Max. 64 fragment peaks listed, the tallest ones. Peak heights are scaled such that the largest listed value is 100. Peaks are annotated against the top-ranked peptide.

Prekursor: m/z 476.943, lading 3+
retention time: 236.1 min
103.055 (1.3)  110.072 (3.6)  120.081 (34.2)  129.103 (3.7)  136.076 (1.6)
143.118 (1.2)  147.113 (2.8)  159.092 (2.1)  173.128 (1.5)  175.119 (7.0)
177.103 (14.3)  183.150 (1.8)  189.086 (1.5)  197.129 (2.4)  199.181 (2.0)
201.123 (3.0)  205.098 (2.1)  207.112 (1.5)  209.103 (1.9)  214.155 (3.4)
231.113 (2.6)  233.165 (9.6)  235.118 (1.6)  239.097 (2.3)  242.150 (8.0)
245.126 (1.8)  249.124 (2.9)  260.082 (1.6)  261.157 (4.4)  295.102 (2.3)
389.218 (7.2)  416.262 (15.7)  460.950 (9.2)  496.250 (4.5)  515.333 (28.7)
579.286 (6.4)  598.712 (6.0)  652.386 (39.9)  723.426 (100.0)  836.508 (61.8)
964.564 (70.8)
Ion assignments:
y1: 175.119
y3: 416.262
y4: 515.333
y5: 652.386
y6: 723.426
y7: 836.508
y8: 964.564
b2: 205.098
a2: 177.103
int AH: 209.103
int LQ-CO: 214.155
int LQ: 242.150
int FLQ: 389.218
immonium H: 110.072
immonium F: 120.081
Likeliest peptide: GFFLQIAHVLQR
Confidence: 99%
Modified residues: none; Monoisotopic mass: 1427.8038 Da; Bonds covered: 8 of 11; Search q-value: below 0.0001; Protein: Cleavage and polyadenylation specificity factor subunit 2 (BN1205_070500, V4Z8X8); Residues: 377-388; Neutral mass: 1427.807 Da; Order not fixed by the main ion series: G1-F2, F3-L4, L10-Q11

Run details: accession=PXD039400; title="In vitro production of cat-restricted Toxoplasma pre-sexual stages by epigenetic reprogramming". The study covers Homo sapiens and Toxoplasma gondii RH. The study tests whether the transcription factors AP2XII-1 and AP2XI-2 repress merozoite genes in Toxoplasma tachyzoites. Human fibroblasts were infected with an RH strain in which both factors carry auxin-inducible degrons. The cells were treated with indole-3-acetic acid for 24, 32 or 48 h or mock-treated, and whole-proteome changes were measured in three biological replicates per condition. The sample: strain: RH AP2XII-1 mAID / AP2XI-2 mAID; material: infected human foreskin fibroblast cells; genotype: AP2XII-1 and AP2XI-2 conditional double knockdown (auxin-inducible degron); treatment: indole-3-acetic acid (AP2 depletion); time: 48 h; medium: DMEM with 10% fetal bovine serum. Digestion enzyme: trypsin. Tandem mass spectra were obtained on Q Exactive HF.